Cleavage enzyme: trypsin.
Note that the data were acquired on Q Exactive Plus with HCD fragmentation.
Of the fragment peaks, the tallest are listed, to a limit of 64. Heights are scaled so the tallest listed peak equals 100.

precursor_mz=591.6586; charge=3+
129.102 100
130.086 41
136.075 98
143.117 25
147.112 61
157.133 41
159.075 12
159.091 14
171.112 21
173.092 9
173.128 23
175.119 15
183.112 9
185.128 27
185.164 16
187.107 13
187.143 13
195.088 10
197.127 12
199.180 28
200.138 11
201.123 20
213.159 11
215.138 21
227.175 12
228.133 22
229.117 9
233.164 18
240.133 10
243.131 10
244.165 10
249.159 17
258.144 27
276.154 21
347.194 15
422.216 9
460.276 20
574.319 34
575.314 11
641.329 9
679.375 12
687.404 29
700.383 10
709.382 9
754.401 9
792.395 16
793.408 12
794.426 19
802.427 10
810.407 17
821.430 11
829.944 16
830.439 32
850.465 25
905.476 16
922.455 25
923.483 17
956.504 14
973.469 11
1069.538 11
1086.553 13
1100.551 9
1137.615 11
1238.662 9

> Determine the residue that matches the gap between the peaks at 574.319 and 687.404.
Here the gap is 113.085, a match for leucine or isoleucine (L/I) with its residue mass of 113.084.

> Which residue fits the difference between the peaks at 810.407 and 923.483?
gap=113.076; residue=leucine or isoleucine (L/I); residue mass=113.084

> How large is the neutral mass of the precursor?
Subtract 1.00728 from the m/z and multiply the result by 3: 1771.954 Da.

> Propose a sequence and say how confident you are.
LGGLGHTSSLYINLAEK [0.99]

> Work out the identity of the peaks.
129.102: y1-H2O, 130.086: y1-NH3, 136.075: imm Y, 143.117: a2, 147.112: y1, 157.133: LA-CO internal, 171.112: b2, 173.128: SL-CO internal, 183.112: SL-H2O internal, 185.128: LA internal, 195.088: GH internal, 200.138: a3, 201.123: SL internal, 228.133: b3, 258.144: y2-H2O, 276.154: y2, 347.194: y3, 460.276: y4, 574.319: y5, 687.404: y6, 792.395: b9-H2O, 793.408: y15-NH3^2, 810.407: b9, 821.430: y16-H2O^2, 830.439: y16^2, 850.465: y7, 905.476: b10-H2O, 923.483: b10, 1086.553: b11, 1137.615: y10, 1238.662: y11

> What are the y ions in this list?
y1, y2, y3, y4, y5, y6, y7, y10, y11 and y16.

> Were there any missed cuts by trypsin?
Missed cleavages: none.

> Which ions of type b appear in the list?
b2, b3, b9, b10 and b11.